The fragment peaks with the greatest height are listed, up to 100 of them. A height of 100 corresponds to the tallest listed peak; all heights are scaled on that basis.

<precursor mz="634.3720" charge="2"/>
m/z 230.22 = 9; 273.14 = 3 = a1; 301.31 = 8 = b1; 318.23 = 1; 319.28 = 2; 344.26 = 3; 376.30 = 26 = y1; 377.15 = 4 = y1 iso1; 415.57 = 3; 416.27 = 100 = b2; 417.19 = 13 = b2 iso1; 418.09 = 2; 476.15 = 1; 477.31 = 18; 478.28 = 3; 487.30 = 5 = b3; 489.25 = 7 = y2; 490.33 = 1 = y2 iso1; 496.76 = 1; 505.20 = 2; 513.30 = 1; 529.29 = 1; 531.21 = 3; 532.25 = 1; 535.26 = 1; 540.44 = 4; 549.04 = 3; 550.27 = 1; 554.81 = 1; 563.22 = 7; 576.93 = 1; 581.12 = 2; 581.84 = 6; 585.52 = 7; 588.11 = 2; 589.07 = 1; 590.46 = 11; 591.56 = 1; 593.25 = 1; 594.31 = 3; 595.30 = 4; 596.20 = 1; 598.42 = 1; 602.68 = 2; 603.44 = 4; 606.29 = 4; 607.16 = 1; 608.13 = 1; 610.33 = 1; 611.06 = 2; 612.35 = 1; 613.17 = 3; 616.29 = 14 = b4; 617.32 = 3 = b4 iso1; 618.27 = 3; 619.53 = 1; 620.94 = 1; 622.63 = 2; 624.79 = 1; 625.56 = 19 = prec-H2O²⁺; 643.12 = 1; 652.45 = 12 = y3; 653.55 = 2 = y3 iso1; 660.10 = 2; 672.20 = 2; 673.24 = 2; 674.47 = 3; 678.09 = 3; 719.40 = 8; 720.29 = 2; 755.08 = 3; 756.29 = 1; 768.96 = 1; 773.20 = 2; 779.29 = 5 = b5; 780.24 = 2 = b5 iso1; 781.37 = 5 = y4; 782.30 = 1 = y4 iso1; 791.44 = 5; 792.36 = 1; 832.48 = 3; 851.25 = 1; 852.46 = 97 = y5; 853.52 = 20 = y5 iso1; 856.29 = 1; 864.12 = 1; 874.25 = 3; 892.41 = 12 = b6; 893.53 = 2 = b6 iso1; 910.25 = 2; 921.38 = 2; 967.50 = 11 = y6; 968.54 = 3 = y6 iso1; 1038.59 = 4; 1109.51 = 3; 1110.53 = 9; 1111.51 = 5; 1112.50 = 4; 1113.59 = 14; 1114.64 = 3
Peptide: [TMT6plex]-AN[Deamidated]AEYIK[TMT6plex] - confident
Modified residues: a TMT 6/10/11-plex tag on the N-terminus, deamidation on N2 and a TMT 6/10/11-plex tag on K7; Elemental formula: C52[13C]8H96N10[15N]2O17; Intensity explained: 62%; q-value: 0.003; Residues the ladder does not order: none

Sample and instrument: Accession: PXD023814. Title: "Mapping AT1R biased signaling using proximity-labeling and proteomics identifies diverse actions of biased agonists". Taxonomy: Homo sapiens. Recorded for this sample: material: cells (streptavidin-enriched proximity-labeled proteins); genotype: doxycycline-inducible AT1R-APEX overexpression; extract: biotin-streptavidin enrichment; method: TMT multiplexed labeling, Orbitrap. Cleaved with trypsin. Ion dissociation was performed by CID. Fragment tolerance: 0.5 m/z.